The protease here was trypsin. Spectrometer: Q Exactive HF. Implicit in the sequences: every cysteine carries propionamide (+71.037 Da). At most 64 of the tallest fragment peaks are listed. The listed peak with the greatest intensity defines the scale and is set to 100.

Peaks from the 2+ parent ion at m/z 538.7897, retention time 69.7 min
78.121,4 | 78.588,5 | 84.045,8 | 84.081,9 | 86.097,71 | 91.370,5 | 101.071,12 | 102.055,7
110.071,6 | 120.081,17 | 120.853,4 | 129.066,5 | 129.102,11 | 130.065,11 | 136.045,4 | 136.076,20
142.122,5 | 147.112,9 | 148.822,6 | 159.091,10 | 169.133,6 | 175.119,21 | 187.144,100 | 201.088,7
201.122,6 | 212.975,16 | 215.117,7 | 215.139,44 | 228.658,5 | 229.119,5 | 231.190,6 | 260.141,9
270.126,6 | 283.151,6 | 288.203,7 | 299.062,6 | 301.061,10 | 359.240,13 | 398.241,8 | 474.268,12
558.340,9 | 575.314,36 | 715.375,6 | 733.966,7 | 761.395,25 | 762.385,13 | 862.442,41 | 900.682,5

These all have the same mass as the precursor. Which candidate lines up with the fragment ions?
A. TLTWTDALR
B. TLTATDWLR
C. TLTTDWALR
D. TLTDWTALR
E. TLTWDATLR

A; TLTWTDALR. The counts of b and y ions that match are 8 for A, 5 for B, 6 for C, 6 for D and 6 for E.

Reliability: very strong
Peak annotations: 175.119 (y1), 288.203 (y2), 359.240 (y3), 474.268 (y4), 575.314 (y5), 761.395 (y6), 862.442 (y7), 215.139 (b2), 187.144 (a2), 86.097 (imm. L/I), 159.091 (imm. W)